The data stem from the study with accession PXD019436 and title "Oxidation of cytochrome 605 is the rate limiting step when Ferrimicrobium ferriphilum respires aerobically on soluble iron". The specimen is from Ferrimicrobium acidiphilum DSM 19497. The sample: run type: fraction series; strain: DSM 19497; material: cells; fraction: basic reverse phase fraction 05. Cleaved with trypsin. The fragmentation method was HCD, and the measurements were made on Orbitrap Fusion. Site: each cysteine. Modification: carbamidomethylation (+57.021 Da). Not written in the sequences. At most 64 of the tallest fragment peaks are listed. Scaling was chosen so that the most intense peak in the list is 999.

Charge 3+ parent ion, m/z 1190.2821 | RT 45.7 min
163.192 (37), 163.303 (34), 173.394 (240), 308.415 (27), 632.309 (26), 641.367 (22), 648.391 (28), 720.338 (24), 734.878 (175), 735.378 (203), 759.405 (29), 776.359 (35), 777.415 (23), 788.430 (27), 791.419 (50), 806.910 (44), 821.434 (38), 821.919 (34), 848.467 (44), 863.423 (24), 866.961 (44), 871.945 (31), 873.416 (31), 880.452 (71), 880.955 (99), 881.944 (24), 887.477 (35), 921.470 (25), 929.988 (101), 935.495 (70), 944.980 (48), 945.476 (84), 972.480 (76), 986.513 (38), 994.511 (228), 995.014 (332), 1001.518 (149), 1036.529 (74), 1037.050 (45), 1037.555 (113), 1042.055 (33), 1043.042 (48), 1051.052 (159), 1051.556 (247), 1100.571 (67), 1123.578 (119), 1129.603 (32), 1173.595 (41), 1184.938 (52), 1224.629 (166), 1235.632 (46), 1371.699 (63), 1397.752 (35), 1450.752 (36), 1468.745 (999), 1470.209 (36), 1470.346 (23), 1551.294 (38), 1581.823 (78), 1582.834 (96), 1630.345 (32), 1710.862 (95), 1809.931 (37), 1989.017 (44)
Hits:
* VPNASYSGPVKPSLSQFVELPFTSTSAEFNVLR - 99%
Modifications: none; Elemental formula: C163H250N40O50; Mass error: -0.1 ppm; Backbone bonds with an ion: 20 of 32; Organism: Ferrimicrobium acidiphilum; Measured neutral mass: 3567.824 Da; Order not shown by the fragments: V1-Y6, S7-G8, P12-L14, F29-R33
Marked peaks: y5 = 648.391, y6 = 777.415, y7 = 848.467, y8 = 935.495, y9 = 1036.529, y10 = 1123.578, y11 = 1224.629, y12 = 1371.699, y13 = 1468.745, y13++ = 734.878, y14 = 1581.823, y14++ = 791.419, y15 = 1710.862, y16 = 1809.931, y18++ = 1043.042, b6 = 632.309, b8 = 776.359, b9 = 873.416, b10 = 972.480, b11 = 1100.571, b14 = 1397.752, b16++ = 806.910, b17++ = 880.452, b18++ = 929.988, b19++ = 994.511, b20++ = 1051.052, y6-H2O = 759.405, y13-H2O = 1450.752, b17-NH3++ = 871.945, b18-NH3++ = 921.470, b20-H2O++ = 1042.055, y13++ 13C = 735.378, b17++ 13C = 880.955, b19++ 13C = 995.014, b20++ 13C = 1051.556, y14 13C = 1582.834